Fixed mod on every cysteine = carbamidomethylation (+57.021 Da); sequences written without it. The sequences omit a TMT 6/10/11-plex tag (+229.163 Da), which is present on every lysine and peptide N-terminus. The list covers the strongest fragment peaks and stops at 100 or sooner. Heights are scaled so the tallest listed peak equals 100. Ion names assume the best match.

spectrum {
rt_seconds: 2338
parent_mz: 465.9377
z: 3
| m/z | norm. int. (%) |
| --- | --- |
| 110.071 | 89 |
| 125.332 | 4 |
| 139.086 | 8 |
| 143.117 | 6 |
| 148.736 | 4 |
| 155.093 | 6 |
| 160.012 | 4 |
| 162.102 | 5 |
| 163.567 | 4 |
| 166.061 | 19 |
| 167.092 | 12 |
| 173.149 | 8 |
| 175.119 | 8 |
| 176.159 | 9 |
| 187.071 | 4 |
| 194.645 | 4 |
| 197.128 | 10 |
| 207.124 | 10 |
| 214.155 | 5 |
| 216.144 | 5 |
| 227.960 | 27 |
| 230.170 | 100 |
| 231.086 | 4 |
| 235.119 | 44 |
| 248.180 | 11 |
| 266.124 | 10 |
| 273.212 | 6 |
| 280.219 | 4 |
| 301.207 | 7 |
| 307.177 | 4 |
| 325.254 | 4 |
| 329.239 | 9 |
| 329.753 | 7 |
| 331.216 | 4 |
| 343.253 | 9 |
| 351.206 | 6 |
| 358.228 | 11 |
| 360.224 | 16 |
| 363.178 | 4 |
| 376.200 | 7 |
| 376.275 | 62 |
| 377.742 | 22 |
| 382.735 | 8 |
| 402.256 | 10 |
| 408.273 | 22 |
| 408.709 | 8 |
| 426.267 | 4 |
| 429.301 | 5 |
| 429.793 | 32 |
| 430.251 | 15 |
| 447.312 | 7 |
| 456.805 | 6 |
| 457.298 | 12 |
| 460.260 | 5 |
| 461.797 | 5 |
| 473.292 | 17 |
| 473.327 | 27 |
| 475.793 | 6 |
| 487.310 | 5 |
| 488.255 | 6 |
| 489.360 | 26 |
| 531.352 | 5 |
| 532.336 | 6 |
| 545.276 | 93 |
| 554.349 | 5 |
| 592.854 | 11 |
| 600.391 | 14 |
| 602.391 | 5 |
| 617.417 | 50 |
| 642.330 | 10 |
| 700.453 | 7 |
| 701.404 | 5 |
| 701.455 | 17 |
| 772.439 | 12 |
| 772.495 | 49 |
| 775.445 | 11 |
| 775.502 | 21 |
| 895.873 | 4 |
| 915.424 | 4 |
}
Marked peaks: y1 +K at 376.275, y2 +I at 489.360, y3 +Q at 617.417, y4^2+ +H at 377.742, y5^2+ +P at 426.267, b1 +A at 301.207, b2 +E at 430.251, b3 +D at 545.276, b4 +P at 642.330, y3-NH3 at 600.391, a1 at 273.212, a2 at 402.256, precursor-NH3^3+ at 460.260, internal PHQ at 363.178, immonium H at 110.071, cleaved tag at 230.170
Top hit: AEDPHQIK
Match probability: 99%
PTMs: only the fixed ones
Elemental formula: C56[13C]8H104N14[15N]2O18
Theoretical neutral mass: 1394.7924 Da
Precursor mass error: -0.8 ppm
Share of listed intensity explained: 45%
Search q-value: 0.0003
From protein: rRNA-processing protein FCF1 homolog (Bka, Q9VL75)
Residues: 40-47
Protein's organism: Drosophila melanogaster
Observed mass: 1394.791 Da
Order not shown by the fragments: none

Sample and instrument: In terms of species, the sample is from Drosophila melanogaster. The sample: material: embryos; time: 18-24 h after egg laying; extract: anti-HA immunoprecipitation; mixed conditions: BRWD3-HA IP and Oregon-R control IP, 3 replicates each. Proteolysis was carried out with trypsin. Instrument: Orbitrap Fusion; fragmentation: HCD.